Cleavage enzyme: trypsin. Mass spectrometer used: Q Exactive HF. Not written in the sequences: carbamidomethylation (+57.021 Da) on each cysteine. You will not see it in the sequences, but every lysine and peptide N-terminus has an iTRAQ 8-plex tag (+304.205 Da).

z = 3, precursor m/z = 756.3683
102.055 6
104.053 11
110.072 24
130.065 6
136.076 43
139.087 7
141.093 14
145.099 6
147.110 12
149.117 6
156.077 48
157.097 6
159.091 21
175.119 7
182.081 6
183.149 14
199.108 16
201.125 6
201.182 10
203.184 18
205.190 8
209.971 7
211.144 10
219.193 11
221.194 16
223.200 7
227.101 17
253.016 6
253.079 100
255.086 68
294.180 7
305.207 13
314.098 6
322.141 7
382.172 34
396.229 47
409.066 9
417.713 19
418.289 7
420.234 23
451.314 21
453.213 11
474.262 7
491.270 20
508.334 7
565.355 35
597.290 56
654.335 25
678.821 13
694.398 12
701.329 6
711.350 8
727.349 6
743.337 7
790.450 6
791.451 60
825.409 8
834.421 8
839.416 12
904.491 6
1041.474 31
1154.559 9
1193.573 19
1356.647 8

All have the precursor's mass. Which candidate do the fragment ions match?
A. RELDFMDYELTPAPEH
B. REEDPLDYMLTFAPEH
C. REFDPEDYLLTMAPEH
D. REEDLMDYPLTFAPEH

Answer: D (REEDLMDYPLTFAPEH).

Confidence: 0.99
Fragment matches: {"156.077": "y1", "382.172": "y3", "453.213": "y4", "701.329": "y6", "834.421": "b4", "417.713": "b4^2", "474.262": "b5^2", "1193.573": "b7", "597.290": "b7^2", "1356.647": "b8", "678.821": "b8^2", "727.349": "b9^2", "825.409": "b11-18^2", "102.055": "imm E", "104.053": "imm M", "110.072": "imm H", "136.076": "imm Y"}